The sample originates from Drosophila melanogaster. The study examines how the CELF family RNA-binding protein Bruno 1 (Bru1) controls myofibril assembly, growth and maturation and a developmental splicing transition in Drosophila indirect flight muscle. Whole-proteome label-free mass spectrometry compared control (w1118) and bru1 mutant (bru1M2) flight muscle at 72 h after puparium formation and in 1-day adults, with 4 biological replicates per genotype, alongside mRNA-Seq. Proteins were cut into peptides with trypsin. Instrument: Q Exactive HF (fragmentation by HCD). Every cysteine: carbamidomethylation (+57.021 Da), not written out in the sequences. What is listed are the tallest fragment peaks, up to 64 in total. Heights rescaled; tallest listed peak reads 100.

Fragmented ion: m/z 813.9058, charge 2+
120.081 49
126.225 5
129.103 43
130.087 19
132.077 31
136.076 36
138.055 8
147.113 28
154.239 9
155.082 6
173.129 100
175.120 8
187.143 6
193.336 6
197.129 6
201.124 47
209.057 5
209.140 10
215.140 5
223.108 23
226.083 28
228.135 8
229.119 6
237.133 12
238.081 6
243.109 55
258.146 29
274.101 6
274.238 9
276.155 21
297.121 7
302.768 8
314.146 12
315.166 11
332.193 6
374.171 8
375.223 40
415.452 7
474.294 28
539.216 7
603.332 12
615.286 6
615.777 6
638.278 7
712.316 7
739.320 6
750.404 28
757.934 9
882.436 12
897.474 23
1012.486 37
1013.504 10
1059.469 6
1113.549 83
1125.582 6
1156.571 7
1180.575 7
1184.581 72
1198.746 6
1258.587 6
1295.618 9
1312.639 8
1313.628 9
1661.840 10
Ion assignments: 120.081 (immonium F), 129.103 (y1-18), 130.087 (y1-17), 147.113 (y1), 173.129 (a2), 201.124 (b2), 228.135 (internal LN), 229.119 (internal EV), 243.109 (internal NQ), 258.146 (y2-18), 276.155 (y2), 314.146 (internal NQA), 315.166 (b3), 375.223 (y3), 474.294 (y4), 539.216 (internal DFFE), 603.332 (y5), 712.316 (b7-18), 750.404 (y6), 897.474 (y7), 1012.486 (y8), 1113.549 (y9), 1184.581 (y10), 1295.618 (y11-17), 1312.639 (y11)
Leading candidate: SLNQATDFFEVVEK - high
Chemical formula: C73H111N17O25 | Monoisotopic mass: 1625.7937 Da | Matched intensity: 68% | Bond coverage: 12 of 13 | Neutral mass: 1625.797 Da | Residues whose order the peaks leave open: S1-L2